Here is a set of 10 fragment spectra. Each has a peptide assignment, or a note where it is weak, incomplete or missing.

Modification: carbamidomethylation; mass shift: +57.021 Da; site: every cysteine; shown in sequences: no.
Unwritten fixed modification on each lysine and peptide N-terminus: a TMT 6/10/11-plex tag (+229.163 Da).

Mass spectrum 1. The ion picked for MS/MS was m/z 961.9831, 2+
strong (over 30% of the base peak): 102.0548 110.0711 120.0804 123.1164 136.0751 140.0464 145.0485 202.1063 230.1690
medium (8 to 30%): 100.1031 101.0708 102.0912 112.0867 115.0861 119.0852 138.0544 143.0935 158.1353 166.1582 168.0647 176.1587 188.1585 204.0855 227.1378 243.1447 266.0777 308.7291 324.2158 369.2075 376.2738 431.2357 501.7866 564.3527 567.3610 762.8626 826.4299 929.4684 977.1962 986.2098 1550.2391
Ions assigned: no assignments
First choice: unidentified

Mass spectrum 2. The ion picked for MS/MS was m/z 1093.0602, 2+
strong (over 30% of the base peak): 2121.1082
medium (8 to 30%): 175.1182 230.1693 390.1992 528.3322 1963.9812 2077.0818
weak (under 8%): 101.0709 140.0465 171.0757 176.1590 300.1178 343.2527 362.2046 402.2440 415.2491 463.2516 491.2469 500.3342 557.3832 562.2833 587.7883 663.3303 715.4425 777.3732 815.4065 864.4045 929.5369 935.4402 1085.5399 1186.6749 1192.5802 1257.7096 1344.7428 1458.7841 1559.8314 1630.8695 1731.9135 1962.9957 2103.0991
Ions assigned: no assignments
First choice: unidentified

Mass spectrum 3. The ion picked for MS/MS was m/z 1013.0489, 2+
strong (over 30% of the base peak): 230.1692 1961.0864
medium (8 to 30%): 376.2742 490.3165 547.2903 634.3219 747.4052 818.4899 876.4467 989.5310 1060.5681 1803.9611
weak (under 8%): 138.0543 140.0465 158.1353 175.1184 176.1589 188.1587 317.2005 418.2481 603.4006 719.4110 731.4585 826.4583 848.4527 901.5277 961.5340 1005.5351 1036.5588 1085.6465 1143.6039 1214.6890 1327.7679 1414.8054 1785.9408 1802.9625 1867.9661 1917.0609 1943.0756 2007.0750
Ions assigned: 376.2742: y1; 490.3165: y2; 603.4006: y3; 731.4585: y4; 818.4899: y5; 1036.5588: y7; 317.2005: b1; 418.2481: b2; 547.2903: b3; 634.3219: b4; 747.4052: b5; 876.4467: b6; 989.5310: b7; 1060.5681: b8; 901.5277: y6-CH4SO; 1085.6465: y8-CH4SO; 1214.6890: y9-CH4SO; 1327.7679: y10-CH4SO; 1414.8054: y11-CH4SO; 1143.6039: b9-CH4SO; 719.4110: a5; 848.4527: a6; 961.5340: a7; 230.1692: intact tag
First choice: STESLEIAM[+15.9949]SQLNK (secure, 99%)
Modified residues: oxidation on M9; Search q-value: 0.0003; Residues whose order the peaks leave open: none

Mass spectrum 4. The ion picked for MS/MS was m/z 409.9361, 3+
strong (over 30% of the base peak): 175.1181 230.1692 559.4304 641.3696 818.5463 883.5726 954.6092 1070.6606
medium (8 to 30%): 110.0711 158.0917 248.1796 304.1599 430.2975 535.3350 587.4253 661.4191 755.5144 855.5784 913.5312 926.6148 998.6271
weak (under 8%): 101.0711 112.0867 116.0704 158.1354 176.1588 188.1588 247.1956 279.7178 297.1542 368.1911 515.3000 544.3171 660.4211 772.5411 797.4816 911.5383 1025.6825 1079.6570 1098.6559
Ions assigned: 175.1181: y1; 544.3171: y5; 641.3696: y6; 587.4253: b1; 755.5144: b3; 883.5726: b4; 954.6092: b5; 158.0917: y1-NH3; 559.4304: a1; 855.5784: a4; 926.6148: a5; 297.1542: PAQ internal; 368.1911: PAQA internal; 101.0711: imm Q; 112.0867: imm R-NH3; 230.1692: intact tag
First choice: KPAQAVR (probable, 85%) or KPQAAVR (outside chance, 10%)
Modified residues: only the fixed ones; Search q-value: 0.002; Residues whose order the peaks leave open: none

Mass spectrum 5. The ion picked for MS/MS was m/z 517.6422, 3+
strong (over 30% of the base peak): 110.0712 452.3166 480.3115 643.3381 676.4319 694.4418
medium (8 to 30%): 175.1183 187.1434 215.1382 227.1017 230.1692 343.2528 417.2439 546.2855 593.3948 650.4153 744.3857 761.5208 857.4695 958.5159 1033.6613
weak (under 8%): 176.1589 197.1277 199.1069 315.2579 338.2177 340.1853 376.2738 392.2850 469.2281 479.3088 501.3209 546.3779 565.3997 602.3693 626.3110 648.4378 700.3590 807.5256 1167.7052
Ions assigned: 175.1183: y1; 417.2439: y3; 546.2855: y4; 643.3381: y5; 744.3857: y6; 857.4695: y7; 958.5159: y8; 343.2528: b1; 480.3115: b2; 593.3948: b3; 694.4418: b4; 807.5256: b5; 626.3110: y5-NH3; 676.4319: b4-H2O; 315.2579: a1; 452.3166: a2; 565.3997: a3; 187.1434: IT-CO internal; 197.1277: IT-H2O internal; 199.1069: TP internal; 215.1382: IT internal; 227.1017: PE internal; 340.1853: PEI internal; 469.2281: PEIE internal; 110.0712: imm H; 230.1692: intact tag
First choice: LHITLTPEIER (secure, 99%)
Modified residues: only the fixed ones; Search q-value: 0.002; Residues whose order the peaks leave open: I9-E10

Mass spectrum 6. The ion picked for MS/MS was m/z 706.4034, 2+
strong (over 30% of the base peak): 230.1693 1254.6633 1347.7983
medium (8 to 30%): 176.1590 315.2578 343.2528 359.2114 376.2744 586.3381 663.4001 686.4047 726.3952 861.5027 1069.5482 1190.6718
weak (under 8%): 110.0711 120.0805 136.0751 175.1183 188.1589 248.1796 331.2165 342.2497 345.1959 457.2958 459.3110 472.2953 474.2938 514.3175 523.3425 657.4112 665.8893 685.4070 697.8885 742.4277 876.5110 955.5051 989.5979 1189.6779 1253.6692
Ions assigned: 376.2744: y1; 523.3425: y2; 686.4047: y3; 955.5051: y6; 1069.5482: y7; 343.2528: b1; 457.2958: b2; 514.3175: b3; 726.3952: b5; 315.2578: a1; 697.8885: prec-NH3++; 120.0805: imm F; 136.0751: imm Y; 230.1693: intact tag
First choice: INGPDYFK (probable, 85%)
Modified residues: only the fixed ones; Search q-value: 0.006; Residues whose order the peaks leave open: P4-D5

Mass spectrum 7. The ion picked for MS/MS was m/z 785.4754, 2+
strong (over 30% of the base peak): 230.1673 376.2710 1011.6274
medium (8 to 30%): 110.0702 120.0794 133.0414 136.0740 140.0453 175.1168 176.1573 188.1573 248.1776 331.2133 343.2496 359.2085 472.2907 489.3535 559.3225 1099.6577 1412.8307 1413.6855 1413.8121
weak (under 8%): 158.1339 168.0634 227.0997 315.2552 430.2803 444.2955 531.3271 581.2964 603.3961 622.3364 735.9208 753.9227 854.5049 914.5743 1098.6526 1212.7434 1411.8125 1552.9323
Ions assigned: 376.2710: y1; 489.3535: y2; 603.3961: y3; 914.5743: y6; 1011.6274: y7; 1098.6526: y8; 359.2085: b1; 472.2907: b2; 559.3225: b3; 331.2133: a1; 444.2955: a2; 531.3271: a3; 230.1673: intact tag
First choice: ELSPPTLNLK (probable, 90%)
Modified residues: only the fixed ones; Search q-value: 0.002; Residues whose order the peaks leave open: P5-L7

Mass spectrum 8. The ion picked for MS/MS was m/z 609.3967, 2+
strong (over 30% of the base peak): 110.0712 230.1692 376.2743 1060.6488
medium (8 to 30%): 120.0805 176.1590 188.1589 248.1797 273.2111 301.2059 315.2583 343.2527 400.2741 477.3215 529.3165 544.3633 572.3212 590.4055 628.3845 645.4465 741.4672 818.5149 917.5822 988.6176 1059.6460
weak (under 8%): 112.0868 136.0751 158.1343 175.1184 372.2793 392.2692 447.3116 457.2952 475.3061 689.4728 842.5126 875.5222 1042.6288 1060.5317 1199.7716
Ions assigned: 376.2743: y1; 477.3215: y2; 590.4055: y3; 689.4728: y4; 818.5149: y5; 917.5822: y6; 301.2059: b1; 400.2741: b2; 529.3165: b3; 628.3845: b4; 741.4672: b5; 842.5126: b6; 273.2111: a1; 372.2793: a2; 230.1692: intact tag
First choice: AVEVLTK (probable, 95%)
Modified residues: only the fixed ones; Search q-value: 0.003; Residues whose order the peaks leave open: none

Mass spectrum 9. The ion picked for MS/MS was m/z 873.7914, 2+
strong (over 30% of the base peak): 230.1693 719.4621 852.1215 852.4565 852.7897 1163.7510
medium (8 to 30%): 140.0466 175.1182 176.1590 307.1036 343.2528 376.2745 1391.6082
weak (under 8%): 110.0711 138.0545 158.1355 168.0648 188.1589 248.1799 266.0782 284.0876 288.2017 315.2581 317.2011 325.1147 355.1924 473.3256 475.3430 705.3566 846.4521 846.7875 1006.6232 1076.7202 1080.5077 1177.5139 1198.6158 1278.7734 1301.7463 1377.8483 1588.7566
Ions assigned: no assignments
First choice: unknown

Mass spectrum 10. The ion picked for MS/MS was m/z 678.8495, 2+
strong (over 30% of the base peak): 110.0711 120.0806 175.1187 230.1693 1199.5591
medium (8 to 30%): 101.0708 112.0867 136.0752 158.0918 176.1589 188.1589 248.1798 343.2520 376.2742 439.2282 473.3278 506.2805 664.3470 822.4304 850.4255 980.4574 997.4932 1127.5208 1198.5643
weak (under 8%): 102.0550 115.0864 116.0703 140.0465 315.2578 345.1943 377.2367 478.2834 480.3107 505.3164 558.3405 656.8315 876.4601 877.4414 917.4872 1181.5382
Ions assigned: 175.1187: y1; 980.4574: y8; 377.2367: b1; 506.2805: b2; 664.3470: b4; 850.4255: b5; 997.4932: b6; 158.0918: y1-NH3; 478.2834: a2; 822.4304: a5; 101.0708: imm Q; 102.0550: imm E; 112.0867: imm R-NH3; 120.0806: imm F; 230.1693: intact tag
First choice: FEGTWFQGR (probable, 85%)
Modified residues: only the fixed ones; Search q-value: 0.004; Residues whose order the peaks leave open: G3-T4, Q7-G8

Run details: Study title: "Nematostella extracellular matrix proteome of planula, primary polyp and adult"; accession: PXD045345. The sample is from Nematostella vectensis. Cleaved with trypsin. Instrument of acquisition: Q Exactive.